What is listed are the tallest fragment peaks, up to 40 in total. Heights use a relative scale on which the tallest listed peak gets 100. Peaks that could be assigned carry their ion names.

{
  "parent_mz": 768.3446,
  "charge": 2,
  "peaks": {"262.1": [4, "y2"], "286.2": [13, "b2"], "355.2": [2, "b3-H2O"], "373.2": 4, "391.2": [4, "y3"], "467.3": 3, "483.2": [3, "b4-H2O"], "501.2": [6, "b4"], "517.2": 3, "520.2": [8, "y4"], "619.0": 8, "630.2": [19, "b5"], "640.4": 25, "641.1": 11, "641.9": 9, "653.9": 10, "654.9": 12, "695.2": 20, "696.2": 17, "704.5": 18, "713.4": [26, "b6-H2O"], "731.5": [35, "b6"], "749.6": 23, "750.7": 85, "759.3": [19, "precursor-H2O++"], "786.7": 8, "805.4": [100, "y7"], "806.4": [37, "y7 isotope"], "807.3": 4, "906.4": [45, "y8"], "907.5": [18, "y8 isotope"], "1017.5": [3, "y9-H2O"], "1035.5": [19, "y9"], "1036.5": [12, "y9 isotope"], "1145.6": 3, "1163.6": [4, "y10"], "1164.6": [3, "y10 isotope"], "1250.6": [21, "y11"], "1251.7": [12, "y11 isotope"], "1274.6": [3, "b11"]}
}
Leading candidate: (cam)-LDSQETPSTEESR (40%); alternatively LD(cam)SQETPSTEESR (30%)

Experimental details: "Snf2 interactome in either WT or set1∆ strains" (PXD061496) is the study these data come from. In terms of species, the sample is from Saccharomyces cerevisiae. Proteolysis was carried out with trypsin. The peptides were measured on Orbitrap Fusion. MS2 resolution: low (0.5 m/z tolerance).